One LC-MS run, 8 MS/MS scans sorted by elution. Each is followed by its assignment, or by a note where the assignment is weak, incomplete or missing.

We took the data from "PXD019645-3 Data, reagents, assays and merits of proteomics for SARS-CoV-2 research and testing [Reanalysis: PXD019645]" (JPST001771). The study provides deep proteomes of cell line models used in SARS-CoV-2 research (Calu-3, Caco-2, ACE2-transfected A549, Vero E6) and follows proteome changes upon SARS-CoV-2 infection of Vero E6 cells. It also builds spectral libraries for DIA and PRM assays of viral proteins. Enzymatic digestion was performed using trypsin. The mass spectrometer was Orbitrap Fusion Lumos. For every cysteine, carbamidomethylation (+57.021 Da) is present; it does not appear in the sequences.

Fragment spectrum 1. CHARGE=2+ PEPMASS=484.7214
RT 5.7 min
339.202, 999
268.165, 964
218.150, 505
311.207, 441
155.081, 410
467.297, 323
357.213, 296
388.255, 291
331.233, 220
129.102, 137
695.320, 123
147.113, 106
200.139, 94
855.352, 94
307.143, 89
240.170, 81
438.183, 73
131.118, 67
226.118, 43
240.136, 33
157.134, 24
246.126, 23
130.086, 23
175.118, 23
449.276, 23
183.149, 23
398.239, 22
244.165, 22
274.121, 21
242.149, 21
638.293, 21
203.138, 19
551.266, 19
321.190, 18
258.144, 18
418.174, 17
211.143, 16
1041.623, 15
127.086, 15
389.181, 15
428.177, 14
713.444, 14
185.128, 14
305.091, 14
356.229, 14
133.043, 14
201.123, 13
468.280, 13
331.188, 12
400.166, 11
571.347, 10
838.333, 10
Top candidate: LCGSIMCK [good, 90%]
Matched intensity: 13%
Ions assigned:
129.10 → y1-H2O
695.32 → y6
147.11 → y1
855.35 → y7
307.14 → y2
438.18 → y3
246.13 → a2
130.09 → y1-NH3
274.12 → b2
638.29 → y5
551.27 → y4
418.17 → b4
428.18 → y7^2+
133.04 → imm(C(cam))
400.17 → b4-H2O

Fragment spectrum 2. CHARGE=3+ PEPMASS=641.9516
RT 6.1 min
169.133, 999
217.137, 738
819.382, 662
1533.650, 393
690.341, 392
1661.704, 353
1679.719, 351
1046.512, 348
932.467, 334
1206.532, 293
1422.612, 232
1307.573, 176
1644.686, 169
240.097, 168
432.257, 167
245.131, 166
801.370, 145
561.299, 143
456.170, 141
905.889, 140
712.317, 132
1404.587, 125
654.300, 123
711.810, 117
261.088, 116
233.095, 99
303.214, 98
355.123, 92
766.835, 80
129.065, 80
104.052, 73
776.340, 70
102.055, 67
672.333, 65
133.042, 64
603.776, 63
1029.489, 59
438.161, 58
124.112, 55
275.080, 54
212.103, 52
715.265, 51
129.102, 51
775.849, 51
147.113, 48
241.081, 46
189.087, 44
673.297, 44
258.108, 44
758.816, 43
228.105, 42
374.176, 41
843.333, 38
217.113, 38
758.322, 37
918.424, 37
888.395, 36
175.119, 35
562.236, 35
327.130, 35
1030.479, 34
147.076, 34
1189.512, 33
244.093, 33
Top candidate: LMEQDTCNLEEEERK [firm, 99%]
Matched intensity: 74%
Ions assigned:
217.14 → a2
819.38 → y6
1533.65 → y12-NH3
690.34 → y5
1661.70 → y13-H2O
1679.72 → y13
1046.51 → y8
932.47 → y7
1206.53 → y9
1422.61 → y11
1307.57 → y10
240.10 → int(EQ-H2O)
432.26 → y3
245.13 → b2
801.37 → y6-H2O
561.30 → y4
905.89 → y14^2+
712.32 → y11^2+ iso1
1404.59 → y11-H2O
654.30 → y10^2+
711.81 → y11^2+
261.09 → int(ME)
233.10 → int(ME-CO)
303.21 → y2
766.84 → y12-H2O^2+
104.05 → imm(M)
102.06 → imm(E)
672.33 → y5-H2O
133.04 → imm(C(cam))
603.78 → y9^2+
1029.49 → y8-NH3
275.08 → int(CN)
129.10 → y1-H2O
775.85 → y12^2+
147.11 → y1
258.11 → int(EQ)
374.18 → b3
1189.51 → y9-NH3
244.09 → int(QD)

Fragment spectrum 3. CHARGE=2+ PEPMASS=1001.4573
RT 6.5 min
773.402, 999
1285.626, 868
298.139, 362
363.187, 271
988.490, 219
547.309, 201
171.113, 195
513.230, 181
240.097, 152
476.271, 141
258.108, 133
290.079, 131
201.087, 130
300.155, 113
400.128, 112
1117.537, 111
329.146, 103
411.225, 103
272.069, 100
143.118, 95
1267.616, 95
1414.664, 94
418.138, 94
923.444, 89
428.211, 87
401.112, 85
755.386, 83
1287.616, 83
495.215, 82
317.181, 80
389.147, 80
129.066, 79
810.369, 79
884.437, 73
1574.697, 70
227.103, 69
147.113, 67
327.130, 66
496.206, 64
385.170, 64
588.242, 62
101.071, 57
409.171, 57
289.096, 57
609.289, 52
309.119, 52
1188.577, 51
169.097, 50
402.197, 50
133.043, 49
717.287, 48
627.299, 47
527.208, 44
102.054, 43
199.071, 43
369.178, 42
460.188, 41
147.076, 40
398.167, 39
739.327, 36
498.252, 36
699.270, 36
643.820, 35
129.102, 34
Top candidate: VAEQCEPAESQPEALSEK [firm, 99%]
Matched intensity: 82%
Ions assigned:
773.40 → y7
1285.63 → y12
298.14 → int(EPA)
363.19 → y3
988.49 → y9
547.31 → y5
171.11 → b2
513.23 → int(PAESQ)
240.10 → int(EQ-H2O)
476.27 → y4
258.11 → int(EQ)
290.08 → int(CE)
201.09 → int(AE)
300.16 → b3
400.13 → int(EQC-H2O)
1117.54 → y10
329.15 → int(AEQ)
411.23 → int(PEAL)
272.07 → int(CE-H2O)
143.12 → a2
1267.62 → y12-H2O
1414.66 → y13
418.14 → int(EQC)
428.21 → b4
755.39 → y7-H2O
884.44 → y8-NH3
1574.70 → y14
227.10 → int(EP)
147.11 → y1
385.17 → int(PAES)
588.24 → b5
101.07 → imm(Q)
289.10 → int(QC)
1188.58 → y11
169.10 → int(PA)
133.04 → imm(C(cam))
717.29 → b6
627.30 → int(PEALSE)
102.05 → imm(E)
498.25 → int(PEALS)
699.27 → b6-H2O
129.10 → y1-H2O

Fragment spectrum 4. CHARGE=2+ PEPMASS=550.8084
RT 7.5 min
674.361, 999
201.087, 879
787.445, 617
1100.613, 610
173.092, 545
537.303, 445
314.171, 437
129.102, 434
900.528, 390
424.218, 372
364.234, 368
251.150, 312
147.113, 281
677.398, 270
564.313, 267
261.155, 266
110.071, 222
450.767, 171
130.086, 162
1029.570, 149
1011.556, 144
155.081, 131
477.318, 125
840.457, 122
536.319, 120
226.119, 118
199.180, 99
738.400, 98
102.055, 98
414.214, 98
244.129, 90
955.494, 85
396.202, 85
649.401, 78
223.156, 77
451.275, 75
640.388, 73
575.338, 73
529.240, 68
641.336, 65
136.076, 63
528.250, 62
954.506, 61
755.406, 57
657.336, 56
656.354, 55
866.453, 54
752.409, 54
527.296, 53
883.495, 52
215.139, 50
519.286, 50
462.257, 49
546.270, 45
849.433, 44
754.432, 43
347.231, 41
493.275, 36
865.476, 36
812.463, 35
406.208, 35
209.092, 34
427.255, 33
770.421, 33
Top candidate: unknown

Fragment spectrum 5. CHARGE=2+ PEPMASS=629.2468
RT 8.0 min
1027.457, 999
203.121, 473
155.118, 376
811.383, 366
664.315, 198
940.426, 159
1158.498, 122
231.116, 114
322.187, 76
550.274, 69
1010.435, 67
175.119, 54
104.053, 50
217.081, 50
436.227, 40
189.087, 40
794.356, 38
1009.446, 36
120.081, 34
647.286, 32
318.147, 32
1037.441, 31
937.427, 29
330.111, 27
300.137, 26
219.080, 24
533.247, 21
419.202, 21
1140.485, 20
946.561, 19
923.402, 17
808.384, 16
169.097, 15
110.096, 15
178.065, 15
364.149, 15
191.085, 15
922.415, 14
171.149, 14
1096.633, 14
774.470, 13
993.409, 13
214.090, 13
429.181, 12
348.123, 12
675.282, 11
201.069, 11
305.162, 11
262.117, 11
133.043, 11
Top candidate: CCEEELDFR [good, 90%]
Matched intensity: 6%
Ions assigned:
322.19 → y2
175.12 → y1
120.08 → imm(F)
937.43 → y7
419.20 → y3-H2O
808.38 → y6
305.16 → y2-NH3
133.04 → a1

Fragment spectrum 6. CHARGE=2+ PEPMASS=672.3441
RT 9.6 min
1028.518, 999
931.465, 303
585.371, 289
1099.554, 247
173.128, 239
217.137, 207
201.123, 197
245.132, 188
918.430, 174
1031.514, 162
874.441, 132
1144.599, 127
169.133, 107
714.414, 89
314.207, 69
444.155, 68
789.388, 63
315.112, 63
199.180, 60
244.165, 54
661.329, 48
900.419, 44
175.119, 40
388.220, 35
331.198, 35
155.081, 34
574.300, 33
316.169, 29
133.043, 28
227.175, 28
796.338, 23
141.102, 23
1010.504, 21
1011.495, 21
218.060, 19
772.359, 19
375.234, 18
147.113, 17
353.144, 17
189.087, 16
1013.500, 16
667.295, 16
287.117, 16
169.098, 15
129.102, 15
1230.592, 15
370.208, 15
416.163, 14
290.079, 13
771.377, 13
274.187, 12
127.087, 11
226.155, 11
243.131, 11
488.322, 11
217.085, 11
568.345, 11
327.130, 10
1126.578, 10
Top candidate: LMAPGCEPLTVR [firm, 99%]
Matched intensity: 74%
Ions assigned:
1028.52 → y9
931.47 → y8
585.37 → y5
1099.55 → y10
173.13 → int(TV-CO)
217.14 → a2
201.12 → int(TV)
245.13 → b2
874.44 → y7
714.41 → y6
314.21 → int(LTV)
444.16 → int(PGCE)
315.11 → int(PGC)
175.12 → y1
155.08 → int(PG)
316.17 → b3
133.04 → imm(C(cam))
141.10 → int(AP-CO)
1010.50 → y9-H2O
1011.50 → y9-NH3
218.06 → int(GC)
375.23 → y3
169.10 → int(AP)
1230.59 → y11
290.08 → int(CE)
274.19 → y2
127.09 → int(PG-CO)
488.32 → y4
568.35 → y5-NH3

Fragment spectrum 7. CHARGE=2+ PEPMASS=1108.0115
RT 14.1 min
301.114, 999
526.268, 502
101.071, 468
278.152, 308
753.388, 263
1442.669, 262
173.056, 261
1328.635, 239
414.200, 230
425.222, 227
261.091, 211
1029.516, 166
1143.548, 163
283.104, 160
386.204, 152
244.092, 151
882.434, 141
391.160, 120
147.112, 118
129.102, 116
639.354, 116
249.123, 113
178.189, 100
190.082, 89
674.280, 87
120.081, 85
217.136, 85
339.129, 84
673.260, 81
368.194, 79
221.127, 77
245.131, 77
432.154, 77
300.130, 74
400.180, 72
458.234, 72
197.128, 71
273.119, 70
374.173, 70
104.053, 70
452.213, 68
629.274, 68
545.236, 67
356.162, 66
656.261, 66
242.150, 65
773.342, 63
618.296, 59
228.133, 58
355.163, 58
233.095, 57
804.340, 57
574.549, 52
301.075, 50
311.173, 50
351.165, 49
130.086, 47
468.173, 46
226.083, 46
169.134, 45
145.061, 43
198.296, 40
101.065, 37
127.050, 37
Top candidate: GDQIMEVNGQNFENITFMK [firm, 99%]
Matched intensity: 82%
Ions assigned:
301.11 → b3
526.27 → y4
101.07 → imm(Q)
278.15 → y2
753.39 → y6
1442.67 → y12
173.06 → b2
1328.64 → y11
414.20 → b4
425.22 → y3
261.09 → int(ME)
1029.52 → y8
1143.55 → y9
283.10 → b3-H2O
386.20 → a4
244.09 → int(DQ)
882.43 → y7
391.16 → int(NFE)
147.11 → y1
129.10 → y1-H2O
639.35 → y5
249.12 → int(TF)
674.28 → b6
120.08 → imm(F)
217.14 → int(IM-CO)
221.13 → int(TF-CO)
245.13 → int(IM)
300.13 → int(NGQ)
400.18 → int(EVNG)
273.12 → a3
374.17 → int(IME)
104.05 → imm(M)
545.24 → b5
356.16 → int(IME-H2O)
242.15 → int(QI)
773.34 → b7
228.13 → int(NI)
233.10 → int(ME-CO)
130.09 → y1-NH3
145.06 → a2

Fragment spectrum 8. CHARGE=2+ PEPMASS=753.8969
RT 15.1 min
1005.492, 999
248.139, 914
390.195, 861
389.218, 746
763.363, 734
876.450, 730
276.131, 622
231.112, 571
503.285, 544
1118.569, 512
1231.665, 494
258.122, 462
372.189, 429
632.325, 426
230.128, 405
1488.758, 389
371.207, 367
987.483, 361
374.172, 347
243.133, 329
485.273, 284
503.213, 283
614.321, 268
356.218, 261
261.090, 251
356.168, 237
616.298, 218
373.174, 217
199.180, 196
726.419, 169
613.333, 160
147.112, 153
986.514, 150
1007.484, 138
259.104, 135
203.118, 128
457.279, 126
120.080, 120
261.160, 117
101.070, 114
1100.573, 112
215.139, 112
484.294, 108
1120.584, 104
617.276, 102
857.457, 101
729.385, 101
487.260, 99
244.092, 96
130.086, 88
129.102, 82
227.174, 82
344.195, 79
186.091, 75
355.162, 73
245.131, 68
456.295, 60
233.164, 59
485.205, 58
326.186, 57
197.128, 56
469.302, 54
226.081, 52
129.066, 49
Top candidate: QFLIEIMEINEK [firm, 99%]
Matched intensity: 82%
Ions assigned:
1005.49 → y8
248.14 → a2
390.20 → y3
389.22 → b3
763.36 → y6
876.45 → y7
276.13 → b2
503.29 → y4
1118.57 → y9
1231.67 → y10
258.12 → b2-H2O
372.19 → b3-NH3
632.33 → y5
371.21 → b3-H2O
987.48 → b8-NH3
374.17 → int(EIM)
243.13 → int(IE)
485.27 → b4-NH3
503.21 → int(EIME)
614.32 → b5-NH3
356.22 → int(LIE)
261.09 → int(ME)
373.17 → y3-NH3
199.18 → int(LI-CO)
726.42 → b6-H2O
613.33 → b5-H2O
147.11 → y1
986.51 → b8-H2O
259.10 → b2-NH3
120.08 → imm(F)
261.16 → int(FL)
101.07 → a1
1100.57 → b9-NH3
215.14 → int(IE-CO)
484.29 → b4-H2O
857.46 → b7-H2O
487.26 → int(IEIM)
244.09 → int(NE)
130.09 → y1-NH3
129.10 → y1-H2O
227.17 → int(LI)
245.13 → int(IM)
233.16 → int(FL-CO)
469.30 → int(LIEI)
226.08 → int(NE-H2O)